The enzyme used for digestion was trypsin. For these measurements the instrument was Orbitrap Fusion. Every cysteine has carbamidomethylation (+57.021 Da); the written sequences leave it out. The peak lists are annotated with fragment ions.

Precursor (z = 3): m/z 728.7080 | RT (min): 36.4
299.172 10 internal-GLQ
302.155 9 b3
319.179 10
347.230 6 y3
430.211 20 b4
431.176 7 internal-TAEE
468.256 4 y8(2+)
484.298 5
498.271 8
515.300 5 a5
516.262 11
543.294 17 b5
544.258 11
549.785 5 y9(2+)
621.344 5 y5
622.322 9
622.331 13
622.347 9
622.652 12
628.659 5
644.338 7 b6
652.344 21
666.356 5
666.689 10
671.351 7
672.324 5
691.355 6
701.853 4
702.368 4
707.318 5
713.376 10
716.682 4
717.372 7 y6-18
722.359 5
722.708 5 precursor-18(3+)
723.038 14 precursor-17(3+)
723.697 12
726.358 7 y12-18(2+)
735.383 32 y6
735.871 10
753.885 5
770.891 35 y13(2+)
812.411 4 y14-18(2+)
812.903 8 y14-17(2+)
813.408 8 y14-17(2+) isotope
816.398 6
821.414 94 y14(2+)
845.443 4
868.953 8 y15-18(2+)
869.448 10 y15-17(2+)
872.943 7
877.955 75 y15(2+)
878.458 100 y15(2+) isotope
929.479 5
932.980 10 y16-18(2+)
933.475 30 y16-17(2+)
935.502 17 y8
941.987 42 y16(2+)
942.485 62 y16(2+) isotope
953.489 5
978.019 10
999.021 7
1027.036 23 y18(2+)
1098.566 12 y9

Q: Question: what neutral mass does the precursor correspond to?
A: 2183.102 Da [(m/z − 1.00728) × 3].

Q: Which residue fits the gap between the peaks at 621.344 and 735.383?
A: Between the peaks lies a gap of 114.039, matching asparagine (N), for which the residue mass is 114.043.

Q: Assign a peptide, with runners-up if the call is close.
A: MGLQLTAEEIYSINHHSLK, 99%

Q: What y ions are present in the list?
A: y3, y5, y6, y8, y9, y13, y14, y15, y16 and y18.

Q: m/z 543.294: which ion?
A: m/z 543.294 represents b5, namely the first 5 residues (MGLQL), charge 1+.

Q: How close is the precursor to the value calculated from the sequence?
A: The calculated m/z comes out at 728.7088, for an error of -1.1 ppm.